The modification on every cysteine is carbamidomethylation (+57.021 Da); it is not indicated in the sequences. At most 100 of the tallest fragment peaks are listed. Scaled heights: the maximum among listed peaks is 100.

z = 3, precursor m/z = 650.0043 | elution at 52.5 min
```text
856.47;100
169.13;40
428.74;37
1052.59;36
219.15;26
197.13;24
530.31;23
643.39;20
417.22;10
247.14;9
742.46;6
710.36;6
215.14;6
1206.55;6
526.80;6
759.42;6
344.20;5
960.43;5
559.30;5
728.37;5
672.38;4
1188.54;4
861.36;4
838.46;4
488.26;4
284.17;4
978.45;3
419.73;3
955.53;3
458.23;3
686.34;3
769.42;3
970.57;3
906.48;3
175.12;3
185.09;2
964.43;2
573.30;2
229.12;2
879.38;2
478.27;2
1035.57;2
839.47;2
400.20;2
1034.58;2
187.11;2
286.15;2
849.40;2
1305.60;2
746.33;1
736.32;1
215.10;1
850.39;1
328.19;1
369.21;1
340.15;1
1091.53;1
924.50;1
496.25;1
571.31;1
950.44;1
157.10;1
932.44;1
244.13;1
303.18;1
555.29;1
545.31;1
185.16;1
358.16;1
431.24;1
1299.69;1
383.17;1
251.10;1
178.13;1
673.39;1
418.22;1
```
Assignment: EIDYKDDVLDVILNQR 99%
Modifications: none | Molecular formula: C85H138N22O30 | Precursor error: -2.0 ppm | Cleavages seen: 11 of 15 | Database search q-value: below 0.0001 | From protein: DNA replication licensing factor MCM7 (MCM7, P38132) | Precursor neutral mass: 1946.991 Da
Annotated peaks:
mz,ion
175.12,y1+
215.14,a2+
286.15,y2-NH3+
303.18,y2+
328.19,int. DVL
340.15,b3-H2O+
358.16,b3+
400.20,y3-NH3+
417.22,y3+
458.23,int. KDDV
530.31,y4+
643.39,y5+
742.46,y6+
746.33,b6-H2O+
839.47,y7-H2O+
861.36,b7-H2O+
879.38,b7+
950.44,a8+
960.43,b8-H2O+
970.57,y8+
978.45,b8+
1091.53,b9+
1188.54,b10-H2O+
1206.55,b10+
1299.69,y11+
1305.60,b11+

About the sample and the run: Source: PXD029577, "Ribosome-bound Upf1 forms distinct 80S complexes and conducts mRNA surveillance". Sample species: Saccharomyces cerevisiae. Recorded for this sample: method: Orbitrap Fusion Lumos, C-terminal FLAG tag dataset. Proteolytic enzyme: trypsin.